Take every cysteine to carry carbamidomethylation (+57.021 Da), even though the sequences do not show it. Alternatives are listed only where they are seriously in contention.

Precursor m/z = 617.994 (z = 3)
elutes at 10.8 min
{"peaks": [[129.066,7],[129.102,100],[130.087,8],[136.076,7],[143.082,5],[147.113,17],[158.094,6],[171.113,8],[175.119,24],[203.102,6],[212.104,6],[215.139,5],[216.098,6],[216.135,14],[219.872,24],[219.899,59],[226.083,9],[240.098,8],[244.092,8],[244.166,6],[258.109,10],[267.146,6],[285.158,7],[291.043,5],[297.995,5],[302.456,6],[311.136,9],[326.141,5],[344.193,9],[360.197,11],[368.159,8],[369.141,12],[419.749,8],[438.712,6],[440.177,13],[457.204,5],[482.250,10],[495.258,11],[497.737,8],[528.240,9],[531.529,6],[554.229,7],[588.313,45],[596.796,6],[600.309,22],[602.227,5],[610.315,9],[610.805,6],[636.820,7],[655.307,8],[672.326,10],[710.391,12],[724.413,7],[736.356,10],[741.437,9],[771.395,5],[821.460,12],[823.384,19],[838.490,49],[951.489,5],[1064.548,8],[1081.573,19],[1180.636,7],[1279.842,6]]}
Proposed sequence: SKQEQAVNEPNNRPLK (confidence 0.90)
Modified residues: none
Explained intensity: 39%
Cleavages seen: 7 of 15
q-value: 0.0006
From protein: Ubiquitin carboxyl-terminal hydrolase 10 (UBP10, P53874)
Annotation: 147.113 [y1]; 741.437 [y6]; 838.490 [y7]; 419.749 [y7++]; 1081.573 [y9]; 1180.636 [y10]; 216.135 [b2]; 344.193 [b3]; 672.326 [b6]; 771.395 [b7]; 129.102 [y1-H2O]; 130.087 [y1-NH3]; 724.413 [y6-NH3]; 821.460 [y7-NH3]; 1064.548 [y9-NH3]; 655.307 [b6-NH3]; 285.158 [int. AVN]; 457.204 [int. QEQA]; 482.250 [int. PNNR]

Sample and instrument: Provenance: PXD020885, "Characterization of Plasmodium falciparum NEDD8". Organism(s): Saccharomyces cerevisiae. Conditions of this sample: strain: BY4741; material: anti-HA immunoprecipitate of cell lysate; genotype: rub1 deletion expressing HA-tagged P. falciparum NEDD8; treatment: anti-HA immunoprecipitation; medium: YPD; extract: in-gel tryptic digest. Digestion: trypsin. The mass spectrometer used was Q Exactive HF, with HCD as the fragmentation method.